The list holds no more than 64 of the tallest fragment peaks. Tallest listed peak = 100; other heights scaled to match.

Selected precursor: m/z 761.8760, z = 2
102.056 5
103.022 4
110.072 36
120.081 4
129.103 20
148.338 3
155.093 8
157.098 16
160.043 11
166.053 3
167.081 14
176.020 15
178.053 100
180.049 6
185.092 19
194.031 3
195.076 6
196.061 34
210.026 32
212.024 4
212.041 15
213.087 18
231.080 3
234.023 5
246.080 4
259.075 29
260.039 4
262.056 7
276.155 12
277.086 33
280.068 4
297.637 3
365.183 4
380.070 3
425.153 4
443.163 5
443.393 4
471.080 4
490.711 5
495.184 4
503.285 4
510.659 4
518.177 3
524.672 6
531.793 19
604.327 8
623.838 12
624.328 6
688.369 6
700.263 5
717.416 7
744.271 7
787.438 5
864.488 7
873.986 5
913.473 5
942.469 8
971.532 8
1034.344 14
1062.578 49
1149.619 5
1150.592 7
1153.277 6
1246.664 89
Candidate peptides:
1. EM(ox)PSPTFLTQVKE: firm, 99%
PTMs: oxidation on M2
Formula: C67H107N15O23S
Source protein: Apolipoprotein C-II (APOC2, P02655)
Taxon: Homo sapiens
Neutral mass: 1521.737 Da
Order not fixed by the main ion series: E1-M2, P5-T6, Q10-V11, K12-E13
Interpreted peaks:
m/z 1246.664: y11
m/z 1062.578: y9
m/z 277.086: b2
m/z 259.075: b2-18
m/z 531.793: y9^2
m/z 213.087: b2-64
m/z 276.155: y2
m/z 623.838: y11^2
m/z 604.327: y5
m/z 717.416: y6
m/z 864.488: y7
m/z 688.369: int. PTFLTQ
m/z 1149.619: y10
m/z 102.056: a1
m/z 443.163: b4-18
m/z 503.285: y4
m/z 120.081: imm(F)

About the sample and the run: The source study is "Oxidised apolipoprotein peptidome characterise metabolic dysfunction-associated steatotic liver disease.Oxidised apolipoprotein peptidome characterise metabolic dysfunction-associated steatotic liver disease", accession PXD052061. Species of origin: Homo sapiens. Experimental condition: material: serum. The experiment did not involve protease digestion of the sample. Mass spectrometer: Q Exactive.